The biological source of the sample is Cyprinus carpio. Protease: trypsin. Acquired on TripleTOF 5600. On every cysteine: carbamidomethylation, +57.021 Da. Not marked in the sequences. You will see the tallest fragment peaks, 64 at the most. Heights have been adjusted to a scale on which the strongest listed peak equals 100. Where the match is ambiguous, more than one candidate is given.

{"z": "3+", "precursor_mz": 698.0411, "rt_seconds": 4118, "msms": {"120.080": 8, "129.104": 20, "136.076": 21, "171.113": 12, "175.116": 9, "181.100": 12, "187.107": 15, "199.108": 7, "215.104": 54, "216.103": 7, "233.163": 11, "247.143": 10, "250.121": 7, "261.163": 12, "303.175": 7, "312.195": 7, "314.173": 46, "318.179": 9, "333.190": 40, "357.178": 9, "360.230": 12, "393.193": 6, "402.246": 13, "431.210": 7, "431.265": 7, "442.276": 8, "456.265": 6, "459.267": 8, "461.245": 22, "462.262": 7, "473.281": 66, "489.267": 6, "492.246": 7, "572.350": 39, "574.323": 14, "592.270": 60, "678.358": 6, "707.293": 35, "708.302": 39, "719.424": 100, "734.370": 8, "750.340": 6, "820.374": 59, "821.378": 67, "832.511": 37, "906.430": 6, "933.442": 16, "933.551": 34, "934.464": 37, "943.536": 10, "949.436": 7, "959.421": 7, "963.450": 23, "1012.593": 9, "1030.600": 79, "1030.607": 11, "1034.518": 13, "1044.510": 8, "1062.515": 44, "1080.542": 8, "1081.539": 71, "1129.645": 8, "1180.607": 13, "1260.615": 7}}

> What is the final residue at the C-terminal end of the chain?
That is arginine (R).

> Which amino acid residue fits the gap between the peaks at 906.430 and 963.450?
Delta = 57.020; match: glycine (G) (residue mass 57.021).

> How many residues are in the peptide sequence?
The peptide has 20 residues.

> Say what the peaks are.
y1 = 175.116; y3 = 303.175; y4 = 402.246; y5 = 473.281; y6 = 572.350; y7 = 719.424; y8 = 832.511; y9 = 933.551; y10 = 1030.607; b6 = 734.370; b8 = 906.430; b9 = 963.450; b10 = 1062.515; b12 = 1260.615; y5-NH3 = 456.265; y10-H2O = 1012.593; b10-H2O = 1044.510; b13-H2O++ = 678.358; a10 = 1034.518; internal-FVA = 318.179; internal-IFV = 360.230; internal-IFVA = 431.265; internal-KAEY = 492.246; F immonium = 120.080; Y immonium = 136.076

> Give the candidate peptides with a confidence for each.
IKAEYEGDGVPTIFVAVAGR
Confidence in the match: 0.99

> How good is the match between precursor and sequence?
The theoretical m/z is 698.0406, which gives an error of +0.7 ppm.